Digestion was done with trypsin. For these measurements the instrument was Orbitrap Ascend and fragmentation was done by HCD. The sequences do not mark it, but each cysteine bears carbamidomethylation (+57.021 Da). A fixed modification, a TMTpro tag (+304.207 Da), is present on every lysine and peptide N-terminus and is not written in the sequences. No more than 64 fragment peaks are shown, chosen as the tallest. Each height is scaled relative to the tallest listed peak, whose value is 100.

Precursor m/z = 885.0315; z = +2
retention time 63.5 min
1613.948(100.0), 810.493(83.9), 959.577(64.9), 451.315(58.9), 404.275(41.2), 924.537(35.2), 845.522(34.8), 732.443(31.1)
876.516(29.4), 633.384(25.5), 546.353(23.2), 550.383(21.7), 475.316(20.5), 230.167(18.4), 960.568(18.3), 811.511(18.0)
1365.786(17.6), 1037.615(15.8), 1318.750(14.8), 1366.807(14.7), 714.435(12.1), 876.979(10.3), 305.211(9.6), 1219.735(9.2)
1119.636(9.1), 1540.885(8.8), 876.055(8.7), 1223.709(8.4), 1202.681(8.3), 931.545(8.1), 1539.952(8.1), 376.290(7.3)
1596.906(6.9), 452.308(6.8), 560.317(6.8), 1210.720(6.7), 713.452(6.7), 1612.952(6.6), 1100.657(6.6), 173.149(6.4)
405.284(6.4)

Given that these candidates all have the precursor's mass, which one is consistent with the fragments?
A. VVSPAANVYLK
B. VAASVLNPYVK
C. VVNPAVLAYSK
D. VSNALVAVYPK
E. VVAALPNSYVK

Answer B: VAASVLNPYVK. Matching b and y ions: 4 for A, 14 for B, 5 for C, 6 for D and 6 for E.

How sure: 99%
Peak labels: 305.211 -> cleaved tag, 376.290 -> a1+, 404.275 -> b1+, 451.315 -> y1+, 475.316 -> b2+, 546.353 -> b3+, 550.383 -> y2+, 633.384 -> b4+, 713.452 -> y3+, 714.435 -> b5-H2O+, 732.443 -> b5+, 810.493 -> y4+, 845.522 -> b6+, 876.516 -> p-NH3++, 924.537 -> y5+, 959.577 -> b7+, 1037.615 -> y6+, 1202.681 -> b9-NH3+, 1223.709 -> y8+, 1318.750 -> b10+, 1365.786 -> y10+